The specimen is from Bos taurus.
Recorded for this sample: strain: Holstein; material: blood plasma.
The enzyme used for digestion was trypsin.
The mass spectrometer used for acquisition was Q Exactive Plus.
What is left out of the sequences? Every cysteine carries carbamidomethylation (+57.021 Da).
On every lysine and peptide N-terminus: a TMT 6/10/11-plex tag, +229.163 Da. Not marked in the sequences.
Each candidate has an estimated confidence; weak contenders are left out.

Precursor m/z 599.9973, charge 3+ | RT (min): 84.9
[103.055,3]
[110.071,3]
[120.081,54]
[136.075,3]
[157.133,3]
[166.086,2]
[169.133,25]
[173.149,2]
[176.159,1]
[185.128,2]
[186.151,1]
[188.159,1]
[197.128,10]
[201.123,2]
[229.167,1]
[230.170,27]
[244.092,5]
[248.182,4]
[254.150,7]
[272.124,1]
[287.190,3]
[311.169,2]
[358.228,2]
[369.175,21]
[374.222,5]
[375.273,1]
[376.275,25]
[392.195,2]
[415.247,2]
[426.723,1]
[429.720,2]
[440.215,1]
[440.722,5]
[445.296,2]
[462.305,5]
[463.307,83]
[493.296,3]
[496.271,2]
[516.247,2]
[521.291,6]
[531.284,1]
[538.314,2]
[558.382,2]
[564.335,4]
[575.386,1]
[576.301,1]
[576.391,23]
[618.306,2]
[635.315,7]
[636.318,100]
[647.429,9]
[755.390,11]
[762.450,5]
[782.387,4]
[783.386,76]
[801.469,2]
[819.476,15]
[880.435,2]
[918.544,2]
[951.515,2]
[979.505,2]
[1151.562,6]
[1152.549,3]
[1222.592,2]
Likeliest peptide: GSFDFPVGDAISK
Confidence in the match: 0.99
Alternatives: -
Modifications: only the fixed ones
Molecular formula: C77[13C]8H130N16[15N]2O24
Theoretical neutral mass: 1796.9714 Da
Error: -0.8 ppm
Bonds covered: 12 of 12
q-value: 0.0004
Observed mass: 1796.970 Da
Assigned peaks: {"imm(F)": 120.08, "int. AI-CO": 157.13, "int. PV-CO": 169.13, "int. AI": 185.13, "int. PV": 197.13, "int. IS": 201.12, "cleaved tag": 230.17, "int. GDA": 244.09, "int. PVG": 254.15, "int. VGD": 272.12, "b1": 287.19, "int. PVGD": 369.18, "b2": 374.22, "y1": 376.28, "int. PVGDA": 440.22, "y2-H2O": 445.30, "y2": 463.31, "a3": 493.30, "b3": 521.29, "y3-H2O": 558.38, "y3": 576.39, "b4-H2O": 618.31, "b4": 636.32, "y4": 647.43, "a5": 755.39, "y5": 762.45, "b5": 783.39, "y6-H2O": 801.47, "y6": 819.48, "b6": 880.44, "y7": 918.54, "a7": 951.52, "b7": 979.51, "b9": 1151.56, "b10": 1222.59}